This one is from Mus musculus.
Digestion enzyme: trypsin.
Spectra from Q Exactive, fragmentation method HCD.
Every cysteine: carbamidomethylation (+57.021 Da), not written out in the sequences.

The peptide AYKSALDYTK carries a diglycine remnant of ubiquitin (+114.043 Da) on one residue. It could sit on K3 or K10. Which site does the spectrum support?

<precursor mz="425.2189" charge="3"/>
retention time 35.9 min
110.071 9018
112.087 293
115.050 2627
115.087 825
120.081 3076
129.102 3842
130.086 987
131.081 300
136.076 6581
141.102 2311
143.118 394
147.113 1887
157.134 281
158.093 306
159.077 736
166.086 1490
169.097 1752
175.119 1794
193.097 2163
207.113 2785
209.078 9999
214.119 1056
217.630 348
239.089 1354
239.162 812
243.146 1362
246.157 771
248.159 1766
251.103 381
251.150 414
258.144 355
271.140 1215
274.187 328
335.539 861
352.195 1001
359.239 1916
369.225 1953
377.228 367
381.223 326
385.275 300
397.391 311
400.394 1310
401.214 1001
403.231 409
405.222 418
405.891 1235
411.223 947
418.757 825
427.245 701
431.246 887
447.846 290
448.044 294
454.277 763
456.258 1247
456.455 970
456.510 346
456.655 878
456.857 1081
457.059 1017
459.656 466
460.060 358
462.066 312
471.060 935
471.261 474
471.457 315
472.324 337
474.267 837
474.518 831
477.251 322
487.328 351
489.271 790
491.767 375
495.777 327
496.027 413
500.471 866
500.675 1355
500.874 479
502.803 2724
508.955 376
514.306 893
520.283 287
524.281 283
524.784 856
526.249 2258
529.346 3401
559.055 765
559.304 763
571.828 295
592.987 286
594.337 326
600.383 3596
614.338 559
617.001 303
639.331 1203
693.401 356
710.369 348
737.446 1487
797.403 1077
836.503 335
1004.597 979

K3 is the modified position, so the peptide reads AYK[GG]SALDYTK. Supporting ion data: y1 at 147.113, y2 at 248.159 and y4 at 526.249. Fit: K3, not K10.

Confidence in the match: 0.99
Peak labels:
129.102,y1-H2O
130.086,y1-NH3
136.076,imm Y
147.113,y1
207.113,a2
248.159,y2
411.223,y3
477.251,b3
526.249,y4
639.331,y5
710.369,y6
797.403,y7